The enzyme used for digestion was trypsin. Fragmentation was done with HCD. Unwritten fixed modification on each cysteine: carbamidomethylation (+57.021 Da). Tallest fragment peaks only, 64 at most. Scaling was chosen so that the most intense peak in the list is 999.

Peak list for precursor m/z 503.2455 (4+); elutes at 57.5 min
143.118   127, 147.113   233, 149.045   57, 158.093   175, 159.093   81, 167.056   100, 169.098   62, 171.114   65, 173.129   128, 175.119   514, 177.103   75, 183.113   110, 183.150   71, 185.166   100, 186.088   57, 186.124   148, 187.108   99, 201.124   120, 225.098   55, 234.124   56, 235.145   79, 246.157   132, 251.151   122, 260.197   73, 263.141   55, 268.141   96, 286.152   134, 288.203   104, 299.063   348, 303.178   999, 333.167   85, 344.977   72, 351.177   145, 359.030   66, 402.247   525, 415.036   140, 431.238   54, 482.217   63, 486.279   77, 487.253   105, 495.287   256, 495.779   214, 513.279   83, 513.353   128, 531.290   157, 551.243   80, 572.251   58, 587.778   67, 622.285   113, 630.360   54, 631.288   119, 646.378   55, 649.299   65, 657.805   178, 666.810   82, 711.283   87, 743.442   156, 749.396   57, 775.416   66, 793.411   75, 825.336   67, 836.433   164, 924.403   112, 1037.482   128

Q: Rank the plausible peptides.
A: {"NVHMNDNVLHSAFEVGAR": "secure"}

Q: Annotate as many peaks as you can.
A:
y1-NH3	158.093
y1	175.119
a2	186.124
int HS	225.098
y2	246.157
int LH	251.151
y3-NH3	286.152
y3	303.178
b3-H2O	333.167
b3	351.177
y4	402.247
b4	482.217
y9²⁺	487.253
y5-H2O	513.279
y5	531.290
b10²⁺	587.778
b11-H2O²⁺	622.285
b11²⁺	631.288
b12-H2O²⁺	657.805
b12²⁺	666.810
b6	711.283
y7	749.396
b7	825.336
y8	836.433
b8	924.403
b9	1037.482

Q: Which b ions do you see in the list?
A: b3, b4, b6, b7, b8, b9, b10, b11 and b12.

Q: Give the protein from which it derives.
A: GDP-L-fucose synthase (GFUS, Q13630), residues 90 to 107.

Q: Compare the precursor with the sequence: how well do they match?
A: m/z calculated: 503.2457. Resulting error: -0.4 ppm.

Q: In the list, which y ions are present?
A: y1, y2, y3, y4, y5, y7, y8 and y9.